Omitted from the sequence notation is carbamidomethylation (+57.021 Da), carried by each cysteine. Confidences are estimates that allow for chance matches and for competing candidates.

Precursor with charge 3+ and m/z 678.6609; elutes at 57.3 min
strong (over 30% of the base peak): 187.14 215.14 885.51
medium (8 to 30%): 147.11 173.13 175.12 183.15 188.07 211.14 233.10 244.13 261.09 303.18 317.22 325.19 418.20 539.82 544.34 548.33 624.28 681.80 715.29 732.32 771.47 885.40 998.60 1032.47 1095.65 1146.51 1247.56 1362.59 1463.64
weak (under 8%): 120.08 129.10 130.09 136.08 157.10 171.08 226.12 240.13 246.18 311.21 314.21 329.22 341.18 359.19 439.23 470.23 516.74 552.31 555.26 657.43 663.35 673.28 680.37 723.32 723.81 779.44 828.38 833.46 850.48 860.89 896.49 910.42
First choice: TIVGSITN(+0.98)TNFGICHDAGR
Assignment confidence: near certain
Runners-up: -
Modifications: deamidation on N8 | Elemental formula: C85H136N26O30S | Precursor mass error: -1.4 ppm | Source protein: Colipase (CLPS, P04118) | Protein positions: 91-109 | Taxon: Homo sapiens | Measured neutral mass: 2032.961 Da | Residues whose order the peaks leave open: T1-I2, G4-I6, A17-G18
What each peak is: a2 = 187.14, b2 = 215.14, y8 = 885.40, y6 = 715.29, y3 = 303.18, y12 = 1362.59, y13²⁺ = 732.32, y13 = 1463.64, y10 = 1146.51, y11 = 1247.56, int(VGS) = 244.13, y4 = 418.20, y12²⁺ = 681.80, y11²⁺ = 624.28, y9 = 1032.47, y1 = 175.12, int(VG-CO) = 129.10, y5 = 555.26, y13-NH3²⁺ = 723.81, y7 = 828.38, int(VG) = 157.10, y17²⁺ = 910.42, int(VGS-H2O) = 226.12, y9²⁺ = 516.74, Imm-F = 120.08, int(GSIT) = 359.19, y13-H2O²⁺ = 723.32, b3 = 314.21, y16²⁺ = 860.89, y12-NH3²⁺ = 673.28

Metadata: The sample was obtained from Homo sapiens. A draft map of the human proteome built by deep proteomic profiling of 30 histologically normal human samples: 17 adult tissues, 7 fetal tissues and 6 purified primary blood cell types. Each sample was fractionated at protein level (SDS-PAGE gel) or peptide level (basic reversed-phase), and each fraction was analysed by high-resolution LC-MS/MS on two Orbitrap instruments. Proteolysis: trypsin. Fragmentation type: HCD.